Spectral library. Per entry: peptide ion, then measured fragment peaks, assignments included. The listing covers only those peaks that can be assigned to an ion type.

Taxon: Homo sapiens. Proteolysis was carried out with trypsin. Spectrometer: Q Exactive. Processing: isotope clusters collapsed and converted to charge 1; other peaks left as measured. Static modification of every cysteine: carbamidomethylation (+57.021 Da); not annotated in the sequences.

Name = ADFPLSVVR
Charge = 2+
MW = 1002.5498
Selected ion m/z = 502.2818
m/z	Intensität	Zuordnung
120.081	100	Imm-F
670.420	31	y6
70.066	27	Imm-P
335.715	15	y6²⁺
183.149	14	internal-PL-CO
573.370	6	y5
460.288	6	y4
86.097	5	Imm-L/I
175.119	4	y1
187.071	4	b2
211.143	4	internal-PL
Assignment confidence: 85%
Also possible: EGFPITALR [15%]